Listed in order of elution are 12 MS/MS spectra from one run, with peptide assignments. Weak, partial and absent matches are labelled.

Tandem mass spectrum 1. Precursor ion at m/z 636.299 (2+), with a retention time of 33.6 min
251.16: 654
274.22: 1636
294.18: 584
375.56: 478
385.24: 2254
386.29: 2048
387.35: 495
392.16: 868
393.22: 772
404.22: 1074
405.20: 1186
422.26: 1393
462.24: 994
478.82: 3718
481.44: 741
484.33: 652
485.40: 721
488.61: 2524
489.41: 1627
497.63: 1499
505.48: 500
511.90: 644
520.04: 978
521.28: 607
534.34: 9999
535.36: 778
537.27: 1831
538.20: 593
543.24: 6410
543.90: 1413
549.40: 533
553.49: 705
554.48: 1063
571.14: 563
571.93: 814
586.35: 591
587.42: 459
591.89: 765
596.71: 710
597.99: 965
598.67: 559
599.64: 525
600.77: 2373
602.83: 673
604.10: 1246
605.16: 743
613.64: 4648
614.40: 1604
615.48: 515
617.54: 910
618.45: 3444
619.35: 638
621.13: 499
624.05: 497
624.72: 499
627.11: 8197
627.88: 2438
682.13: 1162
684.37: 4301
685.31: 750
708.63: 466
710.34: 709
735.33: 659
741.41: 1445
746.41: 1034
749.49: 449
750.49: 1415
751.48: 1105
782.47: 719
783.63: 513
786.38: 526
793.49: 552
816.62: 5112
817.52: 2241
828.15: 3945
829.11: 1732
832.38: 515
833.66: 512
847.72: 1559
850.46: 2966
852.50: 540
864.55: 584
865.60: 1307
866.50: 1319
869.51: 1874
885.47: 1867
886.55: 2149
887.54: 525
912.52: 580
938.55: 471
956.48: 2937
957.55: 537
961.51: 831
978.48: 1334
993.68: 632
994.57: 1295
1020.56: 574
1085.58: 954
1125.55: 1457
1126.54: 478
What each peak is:
  294.18 y2
  422.26 y3
  537.27 y4
  684.37 y5
  869.51 y6
  956.48 y7
  478.82 y7++
  1085.58 y8
  543.24 y8++
  600.77 y9++
  735.33 b6
  850.46 b7
  978.48 b8
  1125.55 b9
  404.22 y3-H2O
  405.20 y3-NH3
  852.50 y6-NH3
  938.55 y7-H2O
  534.34 y8-H2O++
  385.24 b4-H2O
  832.38 b7-H2O
  961.51 b8-NH3
  627.11 prec-H2O++
  538.20 y4 M+1
  685.31 y5 M+1
  957.55 y7 M+1
  1126.54 b9 M+1
Best match: ADESK(cam)FDQFK, probability 75% or none of these, probability 25%
Precursor neutral mass: 1270.583 Da

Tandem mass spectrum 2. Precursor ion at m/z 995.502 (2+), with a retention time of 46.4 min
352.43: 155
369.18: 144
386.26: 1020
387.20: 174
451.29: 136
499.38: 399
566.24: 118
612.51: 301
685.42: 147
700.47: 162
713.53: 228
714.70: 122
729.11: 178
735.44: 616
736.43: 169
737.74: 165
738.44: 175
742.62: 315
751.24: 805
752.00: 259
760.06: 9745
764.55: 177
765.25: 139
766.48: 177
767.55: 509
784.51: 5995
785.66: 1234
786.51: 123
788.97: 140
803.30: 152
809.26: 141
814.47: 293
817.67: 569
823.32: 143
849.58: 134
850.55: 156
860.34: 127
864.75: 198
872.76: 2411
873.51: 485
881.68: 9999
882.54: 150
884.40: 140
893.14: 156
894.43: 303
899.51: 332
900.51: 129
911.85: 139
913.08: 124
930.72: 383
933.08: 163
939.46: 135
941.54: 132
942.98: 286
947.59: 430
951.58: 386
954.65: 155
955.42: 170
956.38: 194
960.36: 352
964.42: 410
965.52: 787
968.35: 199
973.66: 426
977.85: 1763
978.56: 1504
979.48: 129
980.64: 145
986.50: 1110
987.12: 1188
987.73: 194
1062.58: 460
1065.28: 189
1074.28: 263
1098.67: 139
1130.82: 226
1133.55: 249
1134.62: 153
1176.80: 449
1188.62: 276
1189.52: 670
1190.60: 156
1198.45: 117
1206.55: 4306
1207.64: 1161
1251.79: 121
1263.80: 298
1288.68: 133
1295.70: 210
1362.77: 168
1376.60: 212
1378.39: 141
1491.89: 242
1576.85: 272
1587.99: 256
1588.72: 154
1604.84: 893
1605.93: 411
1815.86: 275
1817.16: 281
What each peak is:
  386.26 y3
  499.38 y4
  612.51 y5
  713.53 y6
  784.51 y7
  899.51 y8
  1062.58 y9
  760.06 y13++
  817.67 y14++
  881.68 y15++
  814.47 b7
  1206.55 b10
  1491.89 b13
  1604.84 b14
  1815.86 b16
  767.55 y7-NH3
  872.76 y15-H2O++
  1188.62 b10-H2O
  1189.52 b10-NH3
  1576.85 a14
  986.50 prec-H2O++
  387.20 y3 M+1
  714.70 y6 M+1
  785.66 y7 M+1
  1190.60 b10-NH3 M+1
  1207.64 b10 M+1
  1605.93 b14 M+1
Best match: IDKN(deam)GRENYDATIIPNR, probability 98%
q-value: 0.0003
Protein match: DNA-directed RNA polymerase subunit beta (rpoB, A6QEJ4)
Precursor neutral mass: 1988.989 Da
Stretches of unproven order: I1-D2, G5-E7, P15-N16

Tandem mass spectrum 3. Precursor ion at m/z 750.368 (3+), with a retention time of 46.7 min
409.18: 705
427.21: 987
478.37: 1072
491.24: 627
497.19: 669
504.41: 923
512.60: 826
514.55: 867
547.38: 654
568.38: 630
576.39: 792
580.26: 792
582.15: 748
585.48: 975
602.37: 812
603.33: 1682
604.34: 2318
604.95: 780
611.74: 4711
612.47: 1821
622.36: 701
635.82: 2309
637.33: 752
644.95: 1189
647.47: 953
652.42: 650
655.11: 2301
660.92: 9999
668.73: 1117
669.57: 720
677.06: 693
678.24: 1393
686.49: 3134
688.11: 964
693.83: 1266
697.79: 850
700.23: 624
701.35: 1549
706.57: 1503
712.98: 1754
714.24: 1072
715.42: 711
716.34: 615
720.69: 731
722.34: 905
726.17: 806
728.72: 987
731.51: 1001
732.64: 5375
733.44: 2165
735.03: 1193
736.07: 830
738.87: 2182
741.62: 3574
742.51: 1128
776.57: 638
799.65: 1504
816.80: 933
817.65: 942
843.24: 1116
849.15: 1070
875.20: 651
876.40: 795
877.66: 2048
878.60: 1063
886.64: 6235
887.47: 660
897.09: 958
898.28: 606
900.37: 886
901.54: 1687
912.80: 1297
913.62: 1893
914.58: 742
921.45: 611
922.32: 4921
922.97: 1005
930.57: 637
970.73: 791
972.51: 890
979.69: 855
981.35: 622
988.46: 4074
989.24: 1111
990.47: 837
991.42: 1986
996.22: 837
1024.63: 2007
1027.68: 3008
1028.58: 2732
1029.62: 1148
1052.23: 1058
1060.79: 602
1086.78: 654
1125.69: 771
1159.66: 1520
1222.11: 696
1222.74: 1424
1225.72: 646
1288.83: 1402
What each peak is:
  647.47 y5
  776.57 y6
  877.66 y7
  1024.63 y8
  1125.69 y9
  1222.74 y10
  611.74 y10++
  726.17 y12++
  843.24 y14++
  886.64 y15++
  922.32 y16++
  660.92 y17+++
  478.37 b5
  652.42 b7
  913.62 b9
  1027.68 b10
  514.55 b10++
  1225.72 b12
  930.57 b17++
  1052.23 b19++
  547.38 b6-H2O
  799.65 y13++ or b8
  878.60 y7 M+1
  914.58 b9 M+1
Best match: IGVHASSFNNPTFTEEQN(deam)KK, probability 70% or IGVHASSFNNPTFTEEQ(deam)NKK, probability 30%
Precursor neutral mass: 2248.082 Da

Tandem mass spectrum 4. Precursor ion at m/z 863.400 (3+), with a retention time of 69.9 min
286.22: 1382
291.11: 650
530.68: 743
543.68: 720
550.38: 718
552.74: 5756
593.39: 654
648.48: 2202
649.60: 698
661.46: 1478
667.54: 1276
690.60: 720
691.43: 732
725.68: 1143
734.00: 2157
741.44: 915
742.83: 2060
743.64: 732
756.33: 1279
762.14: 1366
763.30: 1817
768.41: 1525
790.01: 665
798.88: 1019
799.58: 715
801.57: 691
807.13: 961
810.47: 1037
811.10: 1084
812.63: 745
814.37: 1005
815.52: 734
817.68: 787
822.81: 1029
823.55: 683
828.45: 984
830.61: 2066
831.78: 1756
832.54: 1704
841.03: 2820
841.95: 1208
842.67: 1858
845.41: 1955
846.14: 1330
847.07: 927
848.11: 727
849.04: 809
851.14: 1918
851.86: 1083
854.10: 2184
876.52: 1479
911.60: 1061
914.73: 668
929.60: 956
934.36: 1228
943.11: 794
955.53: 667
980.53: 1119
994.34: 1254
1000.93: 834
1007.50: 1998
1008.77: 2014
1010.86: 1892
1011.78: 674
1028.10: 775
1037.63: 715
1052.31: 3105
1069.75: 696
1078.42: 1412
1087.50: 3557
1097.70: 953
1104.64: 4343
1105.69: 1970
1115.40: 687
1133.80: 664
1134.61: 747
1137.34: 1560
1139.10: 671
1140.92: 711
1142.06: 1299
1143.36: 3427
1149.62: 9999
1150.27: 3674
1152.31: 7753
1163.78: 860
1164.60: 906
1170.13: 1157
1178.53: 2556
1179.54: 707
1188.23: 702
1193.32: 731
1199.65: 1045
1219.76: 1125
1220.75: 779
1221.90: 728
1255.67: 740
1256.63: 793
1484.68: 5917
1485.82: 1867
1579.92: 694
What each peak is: none
Best match: no confident match
Precursor neutral mass: 2587.178 Da

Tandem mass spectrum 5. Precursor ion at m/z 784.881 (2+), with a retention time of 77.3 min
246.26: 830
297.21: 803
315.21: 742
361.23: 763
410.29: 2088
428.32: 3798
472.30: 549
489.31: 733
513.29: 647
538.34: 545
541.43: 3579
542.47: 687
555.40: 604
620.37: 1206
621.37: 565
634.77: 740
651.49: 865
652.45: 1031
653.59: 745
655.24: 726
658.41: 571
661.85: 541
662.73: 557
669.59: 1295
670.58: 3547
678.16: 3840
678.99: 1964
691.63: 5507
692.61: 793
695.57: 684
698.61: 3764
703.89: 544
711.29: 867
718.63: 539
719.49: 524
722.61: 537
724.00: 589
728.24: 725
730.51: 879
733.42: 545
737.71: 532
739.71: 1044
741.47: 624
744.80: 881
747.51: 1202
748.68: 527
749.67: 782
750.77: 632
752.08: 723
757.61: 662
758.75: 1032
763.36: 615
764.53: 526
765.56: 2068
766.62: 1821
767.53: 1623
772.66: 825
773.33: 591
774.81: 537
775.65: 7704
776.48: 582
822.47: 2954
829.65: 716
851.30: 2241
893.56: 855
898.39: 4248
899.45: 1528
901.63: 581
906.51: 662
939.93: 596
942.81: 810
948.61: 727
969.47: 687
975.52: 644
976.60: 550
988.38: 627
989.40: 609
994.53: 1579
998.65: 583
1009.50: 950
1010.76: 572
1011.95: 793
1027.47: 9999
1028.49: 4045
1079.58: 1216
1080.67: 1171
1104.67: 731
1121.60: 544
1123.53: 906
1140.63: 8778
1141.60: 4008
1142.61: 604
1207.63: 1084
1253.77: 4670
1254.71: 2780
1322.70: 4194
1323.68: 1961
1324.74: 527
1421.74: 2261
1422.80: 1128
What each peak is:
  246.26 y2
  361.23 y3
  489.31 y4
  620.37 y5
  898.39 y7
  1027.47 y8
  1140.63 y9
  1253.77 y10
  691.63 y11++
  315.21 b3
  428.32 b4
  541.43 b5
  670.58 b6
  948.61 b8
  1079.58 b9
  1207.63 b10
  1322.70 b11
  1421.74 b12
  472.30 y4-NH3
  1009.50 y8-H2O
  1123.53 y9-NH3
  297.21 b3-H2O
  410.29 b4-H2O
  652.45 b6-H2O
  775.65 prec-H2O++
  542.47 b5 M+1
  621.37 y5 M+1
  899.45 y7 M+1
  1028.49 y8 M+1
  1141.60 y9 M+1
  1254.71 y10 M+1
  1323.68 b11 M+1
  1422.80 b12 M+1
Best match: ADKLIEDYMQDVK selected as M+1, probability 90%
Protein match: Glycine--tRNA ligase (glyQS, A6QHA8)
Precursor neutral mass: 1567.747 Da (M+1 peak)
Stretches of unproven order: A1-D2, D7-Y8

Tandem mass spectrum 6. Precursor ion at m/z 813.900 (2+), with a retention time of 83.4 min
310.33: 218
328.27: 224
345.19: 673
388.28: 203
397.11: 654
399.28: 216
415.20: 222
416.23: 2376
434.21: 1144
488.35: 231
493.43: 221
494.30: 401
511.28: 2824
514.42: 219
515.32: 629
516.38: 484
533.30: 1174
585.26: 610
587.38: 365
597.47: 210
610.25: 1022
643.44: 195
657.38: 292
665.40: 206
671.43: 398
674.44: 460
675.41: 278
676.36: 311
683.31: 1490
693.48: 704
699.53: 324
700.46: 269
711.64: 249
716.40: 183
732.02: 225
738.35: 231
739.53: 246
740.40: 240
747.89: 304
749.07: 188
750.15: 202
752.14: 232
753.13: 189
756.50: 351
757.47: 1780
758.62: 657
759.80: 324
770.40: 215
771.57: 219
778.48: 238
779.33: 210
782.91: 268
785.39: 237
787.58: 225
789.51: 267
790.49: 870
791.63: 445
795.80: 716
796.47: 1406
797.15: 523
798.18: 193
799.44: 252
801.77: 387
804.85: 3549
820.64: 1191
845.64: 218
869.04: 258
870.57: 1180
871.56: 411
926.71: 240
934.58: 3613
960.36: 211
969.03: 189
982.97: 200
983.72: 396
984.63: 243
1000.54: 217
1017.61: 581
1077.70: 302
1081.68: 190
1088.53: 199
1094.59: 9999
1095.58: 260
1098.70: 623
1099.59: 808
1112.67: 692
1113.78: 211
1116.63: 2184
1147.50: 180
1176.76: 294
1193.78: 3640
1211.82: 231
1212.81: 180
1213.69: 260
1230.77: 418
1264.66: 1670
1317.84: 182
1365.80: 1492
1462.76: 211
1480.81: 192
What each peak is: none
Best match: none found
Precursor neutral mass: 1625.785 Da

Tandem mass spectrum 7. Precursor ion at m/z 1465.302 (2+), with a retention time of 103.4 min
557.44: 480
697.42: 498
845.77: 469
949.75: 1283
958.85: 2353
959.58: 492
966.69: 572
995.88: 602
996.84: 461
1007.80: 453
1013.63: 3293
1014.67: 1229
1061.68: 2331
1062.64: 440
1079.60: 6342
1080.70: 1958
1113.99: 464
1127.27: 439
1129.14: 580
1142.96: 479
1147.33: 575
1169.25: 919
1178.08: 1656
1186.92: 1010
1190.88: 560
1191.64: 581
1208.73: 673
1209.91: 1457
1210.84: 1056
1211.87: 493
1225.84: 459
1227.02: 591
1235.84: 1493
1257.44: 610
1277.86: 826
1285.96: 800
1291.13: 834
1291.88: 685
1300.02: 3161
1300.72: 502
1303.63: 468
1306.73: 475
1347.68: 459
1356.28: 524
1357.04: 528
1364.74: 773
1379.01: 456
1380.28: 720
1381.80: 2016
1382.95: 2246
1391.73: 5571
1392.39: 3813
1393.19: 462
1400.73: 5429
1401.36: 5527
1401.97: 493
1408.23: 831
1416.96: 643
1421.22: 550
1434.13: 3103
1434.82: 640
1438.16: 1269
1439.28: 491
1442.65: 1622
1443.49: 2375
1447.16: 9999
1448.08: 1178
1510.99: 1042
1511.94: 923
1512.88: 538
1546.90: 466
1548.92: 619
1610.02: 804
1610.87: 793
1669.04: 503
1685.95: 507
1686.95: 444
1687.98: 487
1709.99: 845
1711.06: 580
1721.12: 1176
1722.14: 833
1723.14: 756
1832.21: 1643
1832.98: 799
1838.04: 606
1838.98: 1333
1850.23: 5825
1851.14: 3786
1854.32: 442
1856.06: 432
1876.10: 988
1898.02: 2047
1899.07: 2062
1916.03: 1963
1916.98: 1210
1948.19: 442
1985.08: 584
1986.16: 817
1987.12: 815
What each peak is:
  557.44 y5
  1013.63 y9
  1225.84 y11
  1381.80 y12
  1721.12 y15
  1850.23 y16
  1400.73 y24++
  1079.60 b9
  1434.82 b12
  1916.03 b16
  1186.92 b20++
  1300.02 b22++
  1391.73 b24++
  1364.74 y12-NH3
  1948.19 y17-NH3
  1061.68 b9-H2O
  1191.64 b10-NH3
  1303.63 b11-H2O
  1685.95 b14-H2O
  1898.02 b16-H2O
  1014.67 y9 M+1
  1080.70 b9 M+1
  1722.14 y15 M+1
  1851.14 y16 M+1
  1899.07 b16-H2O M+1
  1916.98 b16 M+1
Best match: ETIRHPETDEIIIRPDELITPEIAK selected as M+1, probability 90%
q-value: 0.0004
Precursor neutral mass: 2928.589 Da (M+1 peak)
Stretches of unproven order: T2-D9, P15-D16, E17-T20, P21-E22, I23-A24

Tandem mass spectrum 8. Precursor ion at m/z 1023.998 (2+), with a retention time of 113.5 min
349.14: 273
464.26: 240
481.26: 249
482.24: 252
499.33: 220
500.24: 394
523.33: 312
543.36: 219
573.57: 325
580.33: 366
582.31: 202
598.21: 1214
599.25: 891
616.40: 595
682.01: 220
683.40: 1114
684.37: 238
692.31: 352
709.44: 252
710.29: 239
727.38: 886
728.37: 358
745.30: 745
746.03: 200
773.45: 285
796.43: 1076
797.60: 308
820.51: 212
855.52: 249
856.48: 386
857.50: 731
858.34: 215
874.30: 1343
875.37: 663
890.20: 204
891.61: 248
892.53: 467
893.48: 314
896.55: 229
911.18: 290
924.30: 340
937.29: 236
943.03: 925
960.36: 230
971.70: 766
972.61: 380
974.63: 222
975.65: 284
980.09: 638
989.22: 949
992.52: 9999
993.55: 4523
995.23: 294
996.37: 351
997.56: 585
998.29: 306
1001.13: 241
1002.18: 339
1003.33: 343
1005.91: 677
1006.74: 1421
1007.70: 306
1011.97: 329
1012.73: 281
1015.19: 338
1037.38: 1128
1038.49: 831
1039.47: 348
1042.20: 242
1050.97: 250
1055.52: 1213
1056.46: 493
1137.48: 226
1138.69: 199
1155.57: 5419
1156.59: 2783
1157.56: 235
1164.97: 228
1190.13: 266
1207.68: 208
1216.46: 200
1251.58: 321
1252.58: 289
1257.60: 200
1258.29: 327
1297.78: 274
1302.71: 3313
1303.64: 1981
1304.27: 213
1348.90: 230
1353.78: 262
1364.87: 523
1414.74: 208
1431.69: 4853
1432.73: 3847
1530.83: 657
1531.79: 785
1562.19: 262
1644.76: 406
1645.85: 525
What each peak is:
  523.33 y5
  683.40 y6
  796.43 y7
  992.52 y9
  1155.57 y10
  1302.71 y11
  1431.69 y12
  1530.83 y13
  1644.76 y14
  616.40 b6
  745.30 b7
  892.53 b8
  1055.52 b9
  1251.58 b11
  1414.74 y12-NH3
  500.24 b5-NH3
  598.21 b6-H2O
  727.38 b7-H2O
  874.30 b8-H2O
  1037.38 b9-H2O
  684.37 y6 M+1
  797.60 y7 M+1
  893.48 b8 M+1
  993.55 y9 M+1
  1056.46 b9 M+1
  1156.59 y10 M+1
  1252.58 b11 M+1
  1303.64 y11 M+1
  1432.73 y12 M+1
Best match: Q(deam)ATTNVEFYPVLC(cam)GTAFK, probability 70% or QATTN(deam)VEFYPVLC(cam)GTAFK, probability 15% or none of these, probability 15%
Protein match: Elongation factor G (fusA, A6QEJ9)
Precursor neutral mass: 2045.981 Da

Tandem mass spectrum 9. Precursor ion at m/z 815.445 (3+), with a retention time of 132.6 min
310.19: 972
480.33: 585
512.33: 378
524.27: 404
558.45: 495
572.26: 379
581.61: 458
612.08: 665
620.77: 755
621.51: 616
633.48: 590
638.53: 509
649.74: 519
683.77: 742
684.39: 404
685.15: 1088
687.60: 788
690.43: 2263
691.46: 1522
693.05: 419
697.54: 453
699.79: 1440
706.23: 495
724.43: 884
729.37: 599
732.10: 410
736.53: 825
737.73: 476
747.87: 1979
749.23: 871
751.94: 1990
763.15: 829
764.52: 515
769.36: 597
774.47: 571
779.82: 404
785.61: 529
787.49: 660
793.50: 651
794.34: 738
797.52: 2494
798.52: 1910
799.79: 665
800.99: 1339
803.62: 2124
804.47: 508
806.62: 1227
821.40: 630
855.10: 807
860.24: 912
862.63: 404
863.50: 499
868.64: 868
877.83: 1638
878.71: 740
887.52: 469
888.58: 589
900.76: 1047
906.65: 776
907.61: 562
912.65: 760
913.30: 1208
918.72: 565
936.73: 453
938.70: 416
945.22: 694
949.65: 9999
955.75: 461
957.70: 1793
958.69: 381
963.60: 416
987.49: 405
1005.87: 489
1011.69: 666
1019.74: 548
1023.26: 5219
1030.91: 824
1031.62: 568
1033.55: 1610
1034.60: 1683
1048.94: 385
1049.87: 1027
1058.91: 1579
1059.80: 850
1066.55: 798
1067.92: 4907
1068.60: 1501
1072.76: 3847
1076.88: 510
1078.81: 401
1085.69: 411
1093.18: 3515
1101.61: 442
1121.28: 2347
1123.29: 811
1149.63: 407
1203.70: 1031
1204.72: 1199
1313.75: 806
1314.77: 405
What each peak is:
  480.33 y4
  690.43 y6
  803.62 y7
  1033.55 y9
  1203.70 y11
  855.10 y16++
  524.27 b5
  736.53 b7
  793.50 b8
  906.65 b9
  963.60 b10
  621.51 b12++
  821.40 b16++
  877.83 b17++
  1149.63 b22++
  888.58 b9-H2O
  310.19 y2 or b3
  1067.92 y20++ or b21++
  737.73 b7 M+1
  804.47 y7 M+1
  907.61 b9 M+1
Best match: AHTITIVGLGN(deam)YGIDDLPLGIYK, probability 80% or AHTITIVGLGNYGIDDLPLGIYK selected as M+1, probability 10%
Protein match: Nucleotide pyrophosphohydrolase (NWMN_0468, A0A0H3KEJ2)
Precursor neutral mass: 2443.313 Da

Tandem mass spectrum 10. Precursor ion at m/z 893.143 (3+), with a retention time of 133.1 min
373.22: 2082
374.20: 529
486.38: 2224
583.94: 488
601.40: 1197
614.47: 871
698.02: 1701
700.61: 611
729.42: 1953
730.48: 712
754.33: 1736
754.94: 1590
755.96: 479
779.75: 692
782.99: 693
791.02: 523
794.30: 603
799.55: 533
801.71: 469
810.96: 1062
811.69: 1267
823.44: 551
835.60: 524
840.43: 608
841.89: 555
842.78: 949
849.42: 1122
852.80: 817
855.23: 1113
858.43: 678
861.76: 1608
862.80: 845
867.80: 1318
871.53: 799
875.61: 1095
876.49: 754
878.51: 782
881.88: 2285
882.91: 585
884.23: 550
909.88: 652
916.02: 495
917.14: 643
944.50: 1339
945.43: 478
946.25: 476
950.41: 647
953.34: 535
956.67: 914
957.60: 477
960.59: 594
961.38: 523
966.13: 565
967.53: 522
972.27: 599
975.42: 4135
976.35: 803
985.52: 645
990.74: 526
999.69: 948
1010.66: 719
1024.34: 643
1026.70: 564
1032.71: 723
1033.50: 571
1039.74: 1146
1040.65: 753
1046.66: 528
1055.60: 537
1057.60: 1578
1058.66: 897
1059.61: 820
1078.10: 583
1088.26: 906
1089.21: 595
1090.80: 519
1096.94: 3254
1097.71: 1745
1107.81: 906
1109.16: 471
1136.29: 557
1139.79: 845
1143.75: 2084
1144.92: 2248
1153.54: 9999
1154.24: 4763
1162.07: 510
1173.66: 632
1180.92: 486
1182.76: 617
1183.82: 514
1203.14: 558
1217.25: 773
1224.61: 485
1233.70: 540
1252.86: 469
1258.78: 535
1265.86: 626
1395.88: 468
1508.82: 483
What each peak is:
  373.22 y3
  486.38 y4
  614.47 y5
  729.42 y6
  956.67 y8
  1057.60 y9
  875.61 b7
  754.33 b12++
  810.96 b13++
  861.76 b14++
  975.42 b16++
  1032.71 b17++
  1096.94 b18++
  1153.54 b19++
  858.43 b7-NH3
  698.02 b11++ or y12-H2O++
  374.20 y3 M+1
  730.48 y6 M+1
  876.49 b7 M+1
  957.60 y8 M+1
  1058.66 y9 M+1
Best match: (cam)-YILGQDKYQVELLTNLDQLPTR, probability 35% or YILGQD(cam)KYQVELLTNLDQLPTR, probability 30% or YILGQDK(cam)YQVELLTNLDQLPTR, probability 10% or none of these, probability 25%
Precursor neutral mass: 2676.407 Da

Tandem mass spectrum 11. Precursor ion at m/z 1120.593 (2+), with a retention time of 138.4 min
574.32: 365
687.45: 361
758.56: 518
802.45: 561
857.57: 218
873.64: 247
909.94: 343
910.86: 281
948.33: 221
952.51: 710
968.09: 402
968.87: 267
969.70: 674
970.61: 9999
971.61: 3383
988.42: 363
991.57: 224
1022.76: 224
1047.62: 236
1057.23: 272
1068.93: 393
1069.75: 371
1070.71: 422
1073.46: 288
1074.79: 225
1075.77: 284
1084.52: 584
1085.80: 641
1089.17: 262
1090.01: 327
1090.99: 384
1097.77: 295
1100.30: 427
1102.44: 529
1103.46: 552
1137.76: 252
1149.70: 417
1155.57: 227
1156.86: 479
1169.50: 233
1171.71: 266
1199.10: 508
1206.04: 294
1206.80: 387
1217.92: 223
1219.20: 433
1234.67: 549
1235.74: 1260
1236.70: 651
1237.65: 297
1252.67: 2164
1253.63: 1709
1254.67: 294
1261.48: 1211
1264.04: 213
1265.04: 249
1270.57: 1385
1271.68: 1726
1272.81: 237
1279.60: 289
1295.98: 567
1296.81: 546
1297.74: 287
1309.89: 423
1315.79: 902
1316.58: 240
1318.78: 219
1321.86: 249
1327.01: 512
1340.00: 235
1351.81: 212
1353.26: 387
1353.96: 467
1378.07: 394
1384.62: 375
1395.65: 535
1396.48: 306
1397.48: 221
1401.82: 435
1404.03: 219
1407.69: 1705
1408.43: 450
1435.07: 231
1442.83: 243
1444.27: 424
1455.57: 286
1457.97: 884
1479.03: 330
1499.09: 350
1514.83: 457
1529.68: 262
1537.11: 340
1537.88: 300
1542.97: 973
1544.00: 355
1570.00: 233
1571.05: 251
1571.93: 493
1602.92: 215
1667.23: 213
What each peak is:
  574.32 y5
  687.45 y6
  802.45 y7
  873.64 y8
  970.61 y9
  1271.68 y12
  1084.52 b10
  1171.71 b11
  1270.57 b12
  1252.67 b12-H2O
  971.61 y9 M+1
  1272.81 y12 M+1
Best match: SIEEIVANLDSVPAN(deam)IQTAVR, probability 98%
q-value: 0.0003
Protein match: Superoxide dismutase [Mn/Fe] 1 (sodA, P0A0J1)
Precursor neutral mass: 2239.171 Da
Stretches of unproven order: S1-L9, Q17-R21

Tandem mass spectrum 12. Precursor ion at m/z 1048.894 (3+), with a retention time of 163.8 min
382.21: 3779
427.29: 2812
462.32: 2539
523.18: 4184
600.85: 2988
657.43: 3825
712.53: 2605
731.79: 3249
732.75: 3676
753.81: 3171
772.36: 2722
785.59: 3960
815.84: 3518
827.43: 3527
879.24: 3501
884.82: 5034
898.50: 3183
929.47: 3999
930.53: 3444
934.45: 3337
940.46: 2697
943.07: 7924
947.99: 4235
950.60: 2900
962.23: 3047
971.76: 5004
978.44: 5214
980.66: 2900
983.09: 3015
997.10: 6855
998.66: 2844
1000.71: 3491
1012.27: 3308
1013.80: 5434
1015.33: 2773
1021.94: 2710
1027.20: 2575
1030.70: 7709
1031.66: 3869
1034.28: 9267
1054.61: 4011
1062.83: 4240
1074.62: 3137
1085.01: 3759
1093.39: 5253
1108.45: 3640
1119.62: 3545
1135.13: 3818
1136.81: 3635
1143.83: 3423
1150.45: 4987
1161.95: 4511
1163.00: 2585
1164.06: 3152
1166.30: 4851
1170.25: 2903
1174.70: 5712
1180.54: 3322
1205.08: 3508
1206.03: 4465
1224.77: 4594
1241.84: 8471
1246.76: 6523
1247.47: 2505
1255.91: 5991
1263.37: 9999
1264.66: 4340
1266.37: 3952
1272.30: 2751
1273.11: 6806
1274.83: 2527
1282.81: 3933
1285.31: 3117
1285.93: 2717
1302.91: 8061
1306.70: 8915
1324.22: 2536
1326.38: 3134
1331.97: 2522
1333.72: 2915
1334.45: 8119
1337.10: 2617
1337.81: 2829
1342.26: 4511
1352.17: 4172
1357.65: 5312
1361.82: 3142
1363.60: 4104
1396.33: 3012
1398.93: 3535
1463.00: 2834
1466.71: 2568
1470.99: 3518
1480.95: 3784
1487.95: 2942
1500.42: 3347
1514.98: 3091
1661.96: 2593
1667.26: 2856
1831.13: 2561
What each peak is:
  657.43 y6
  898.50 y8
  1241.84 y11
  1093.39 y21++
  1150.45 y22++
  1306.70 y25++
  462.32 b4
  1180.54 b23++
  1470.99 b28++
  940.46 b9-H2O
  785.59 y15++ or y7
Best match: ANYLASPQLVVAYALAGTVDIDLQNEPIGK selected as M+1, probability 60% or ANYLASPQ(deam)LVVAYALAGTVDIDLQNEPIGK, probability 10% or none of these, probability 30%
Precursor neutral mass: 3143.660 Da (M+1 peak)

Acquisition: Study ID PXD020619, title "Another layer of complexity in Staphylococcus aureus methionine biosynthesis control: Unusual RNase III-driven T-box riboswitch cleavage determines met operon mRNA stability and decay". Taxon: Staphylococcus aureus subsp. aureus str. Newman. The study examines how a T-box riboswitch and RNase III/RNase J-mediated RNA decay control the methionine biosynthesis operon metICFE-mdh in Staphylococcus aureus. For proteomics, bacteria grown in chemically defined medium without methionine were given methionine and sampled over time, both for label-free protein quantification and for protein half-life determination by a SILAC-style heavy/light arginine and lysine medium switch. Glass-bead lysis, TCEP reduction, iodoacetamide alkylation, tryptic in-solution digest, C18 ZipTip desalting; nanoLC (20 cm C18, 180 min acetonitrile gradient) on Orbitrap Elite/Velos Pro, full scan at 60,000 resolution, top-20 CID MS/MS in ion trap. Experimental condition: strain: Newman; material: cells; medium: chemically defined medium without methionine; treatment: methionine addition after methionine deprivation; dose: 10 mM methionine; time: 240 min after methionine addition; method: Orbitrap Elite, label-free. Digestion of the proteins employed trypsin. Acquired with CID fragmentation. The fragment scans are low resolution (about ±0.5 m/z).